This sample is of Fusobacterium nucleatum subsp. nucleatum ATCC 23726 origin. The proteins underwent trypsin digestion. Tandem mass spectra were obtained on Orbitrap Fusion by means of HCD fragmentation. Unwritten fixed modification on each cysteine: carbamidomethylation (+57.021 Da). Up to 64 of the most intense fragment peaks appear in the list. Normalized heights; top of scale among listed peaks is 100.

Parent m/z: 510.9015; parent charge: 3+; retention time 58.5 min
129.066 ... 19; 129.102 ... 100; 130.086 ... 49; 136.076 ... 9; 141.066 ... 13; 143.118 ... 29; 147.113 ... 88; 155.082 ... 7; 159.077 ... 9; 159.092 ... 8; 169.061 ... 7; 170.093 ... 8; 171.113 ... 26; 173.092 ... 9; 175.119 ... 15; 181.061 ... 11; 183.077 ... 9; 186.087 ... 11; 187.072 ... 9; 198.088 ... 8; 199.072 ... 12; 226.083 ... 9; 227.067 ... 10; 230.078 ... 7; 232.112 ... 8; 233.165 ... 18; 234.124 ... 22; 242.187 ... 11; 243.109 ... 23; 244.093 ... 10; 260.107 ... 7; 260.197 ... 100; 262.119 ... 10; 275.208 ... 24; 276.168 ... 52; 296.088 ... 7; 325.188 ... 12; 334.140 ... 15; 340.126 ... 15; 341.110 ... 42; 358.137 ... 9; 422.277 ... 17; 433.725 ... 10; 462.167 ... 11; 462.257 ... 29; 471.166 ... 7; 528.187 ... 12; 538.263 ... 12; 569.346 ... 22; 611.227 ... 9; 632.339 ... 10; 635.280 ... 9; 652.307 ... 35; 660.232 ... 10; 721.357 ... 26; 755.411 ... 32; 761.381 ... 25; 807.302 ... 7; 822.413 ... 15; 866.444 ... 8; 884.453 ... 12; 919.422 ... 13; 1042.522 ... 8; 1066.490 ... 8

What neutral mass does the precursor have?
A neutral mass of 1529.683 Da follows from (m/z − 1.00728) × 3.

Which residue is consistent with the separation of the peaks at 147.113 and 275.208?
Observed 128.095, residue mass 128.095, matched to lysine (K).

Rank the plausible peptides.
QDNMGTEGEFFKK
Confidence in the match: 99%

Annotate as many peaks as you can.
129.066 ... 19 none; 129.102 ... 100 y1-18; 130.086 ... 49 y1-17; 136.076 ... 9 none; 141.066 ... 13 none; 143.118 ... 29 none; 147.113 ... 88 y1; 155.082 ... 7 none; 159.077 ... 9 none; 159.092 ... 8 none; 169.061 ... 7 none; 170.093 ... 8 none; 171.113 ... 26 none; 173.092 ... 9 none; 175.119 ... 15 none; 181.061 ... 11 none; 183.077 ... 9 none; 186.087 ... 11 none; 187.072 ... 9 none; 198.088 ... 8 none; 199.072 ... 12 none; 226.083 ... 9 b2-18; 227.067 ... 10 b2-17; 230.078 ... 7 none; 232.112 ... 8 none; 233.165 ... 18 none; 234.124 ... 22 none; 242.187 ... 11 none; 243.109 ... 23 none; 244.093 ... 10 b2; 260.107 ... 7 none; 260.197 ... 100 none; 262.119 ... 10 none; 275.208 ... 24 y2; 276.168 ... 52 none; 296.088 ... 7 none; 325.188 ... 12 none; 334.140 ... 15 internal-GEF; 340.126 ... 15 b3-18; 341.110 ... 42 b3-17; 358.137 ... 9 b3; 422.277 ... 17 y3; 433.725 ... 10 y7-18^2; 462.167 ... 11 none; 462.257 ... 29 none; 471.166 ... 7 b4-18; 528.187 ... 12 b5-18; 538.263 ... 12 none; 569.346 ... 22 y4; 611.227 ... 9 none; 632.339 ... 10 none; 635.280 ... 9 none; 652.307 ... 35 none; 660.232 ... 10 none; 721.357 ... 26 none; 755.411 ... 32 y6; 761.381 ... 25 none; 807.302 ... 7 none; 822.413 ... 15 none; 866.444 ... 8 y7-18; 884.453 ... 12 y7; 919.422 ... 13 none; 1042.522 ... 8 y9; 1066.490 ... 8 none

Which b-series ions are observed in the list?
b2 and b3.

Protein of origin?
ATP-dependent Clp protease ATP-binding subunit ClpX (clpX, Q8RHJ9), residues 286 to 298.

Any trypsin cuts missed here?
The chain stayed uncut after K12, which makes 1.